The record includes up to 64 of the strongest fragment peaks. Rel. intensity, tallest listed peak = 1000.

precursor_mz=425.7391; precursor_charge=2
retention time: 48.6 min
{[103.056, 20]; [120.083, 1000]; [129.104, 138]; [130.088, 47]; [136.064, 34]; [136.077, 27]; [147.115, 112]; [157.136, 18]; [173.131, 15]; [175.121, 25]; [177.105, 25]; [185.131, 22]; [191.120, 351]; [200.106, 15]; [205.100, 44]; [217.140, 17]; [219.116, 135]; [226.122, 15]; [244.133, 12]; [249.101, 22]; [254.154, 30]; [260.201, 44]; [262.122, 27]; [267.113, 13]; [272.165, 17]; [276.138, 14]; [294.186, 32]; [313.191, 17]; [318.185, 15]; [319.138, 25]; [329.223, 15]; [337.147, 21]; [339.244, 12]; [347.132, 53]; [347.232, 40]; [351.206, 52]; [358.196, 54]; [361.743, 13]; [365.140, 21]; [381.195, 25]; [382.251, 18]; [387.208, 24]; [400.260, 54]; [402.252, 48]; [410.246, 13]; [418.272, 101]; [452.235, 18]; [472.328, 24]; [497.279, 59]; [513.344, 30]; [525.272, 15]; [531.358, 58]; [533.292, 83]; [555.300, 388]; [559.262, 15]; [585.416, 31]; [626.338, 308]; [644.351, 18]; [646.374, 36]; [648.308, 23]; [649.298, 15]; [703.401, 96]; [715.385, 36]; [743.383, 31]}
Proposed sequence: FGLMLNR
Confidence: fairly high, 95%
Formula: C38H63N11O9S | Theoretical neutral mass: 849.4531 Da | Precursor error: +12.4 ppm | Intensity explained: 33% | Backbone bonds with an ion: 5 of 6 | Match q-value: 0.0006 | Order not shown by the fragments: L5-N6
Matched peaks:
120.08  Imm-F
703.40  y(6)
533.29  y(4)
402.25  y(3)
205.10  b(2)
646.37  y(5)
175.12  y(1)
177.11  a(2)
318.19  b(3)

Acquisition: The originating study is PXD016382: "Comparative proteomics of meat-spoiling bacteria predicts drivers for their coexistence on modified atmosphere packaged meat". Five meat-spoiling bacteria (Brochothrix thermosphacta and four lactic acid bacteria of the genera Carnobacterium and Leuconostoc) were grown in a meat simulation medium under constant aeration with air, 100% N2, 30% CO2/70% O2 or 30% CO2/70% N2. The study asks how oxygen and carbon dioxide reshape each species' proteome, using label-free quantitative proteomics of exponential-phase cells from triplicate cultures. Sample conditions: material: bacterial cells; medium: meat simulation medium; time: exponential growth phase. The proteins had been digested by trypsin. Instrument: Q Exactive HF-X; fragmentation: HCD.